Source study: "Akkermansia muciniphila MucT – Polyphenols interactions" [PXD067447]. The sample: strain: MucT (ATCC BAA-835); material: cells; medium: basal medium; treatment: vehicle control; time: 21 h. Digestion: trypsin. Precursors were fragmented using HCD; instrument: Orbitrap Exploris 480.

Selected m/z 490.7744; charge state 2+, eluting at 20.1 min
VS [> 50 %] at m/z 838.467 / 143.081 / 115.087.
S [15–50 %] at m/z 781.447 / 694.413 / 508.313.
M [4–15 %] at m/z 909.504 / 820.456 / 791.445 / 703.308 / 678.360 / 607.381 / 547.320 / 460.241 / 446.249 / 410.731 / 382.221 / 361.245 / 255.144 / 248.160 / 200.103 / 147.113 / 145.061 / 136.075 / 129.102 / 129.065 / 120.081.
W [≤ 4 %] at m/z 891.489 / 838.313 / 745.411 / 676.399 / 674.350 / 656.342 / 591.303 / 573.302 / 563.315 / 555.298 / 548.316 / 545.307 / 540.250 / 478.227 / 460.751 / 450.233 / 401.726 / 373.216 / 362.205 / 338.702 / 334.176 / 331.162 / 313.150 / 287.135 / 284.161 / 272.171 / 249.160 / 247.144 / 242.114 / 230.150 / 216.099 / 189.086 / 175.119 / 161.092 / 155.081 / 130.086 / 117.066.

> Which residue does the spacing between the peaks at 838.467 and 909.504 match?
Peak-to-peak difference 71.037; matches alanine (A), residue mass 71.037.

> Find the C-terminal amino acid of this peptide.
Lysine, K.

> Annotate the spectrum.
147.113 y1 | 248.160 y2 | 361.245 y3 | 508.313 y4 | 607.381 y5 | 694.413 y6 | 781.447 y7 | 838.467 y8 | 909.504 y9 | 143.081 b2 | 200.103 b3 | 287.135 b4 | 129.102 y1-H2O | 130.086 y1-NH3 | 230.150 y2-H2O | 676.399 y6-H2O | 338.702 y6-H2O++ | 382.221 y7-H2O++ | 820.456 y8-H2O | 410.731 y8-H2O++ | 891.489 y9-H2O | 446.249 y9-H2O++ | 115.087 a2 | 117.066 internal GS-CO | 129.065 internal AG | 145.061 internal GS | 216.099 internal AGS | 247.144 internal VF | 331.162 internal GSSV | 334.176 internal SVF | 362.205 internal FLT | 120.081 F immonium

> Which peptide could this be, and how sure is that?
AAGSSVFLTK
Certainty: 0.99

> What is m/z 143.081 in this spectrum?
The ion b2 accounts for m/z 143.081: the first 2 residues (AA), charge 1+.

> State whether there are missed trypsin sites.
No missed cleavages.

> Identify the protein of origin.
Aldo/keto reductase (Amuc_1527, B2ULG1), residues 243 to 252.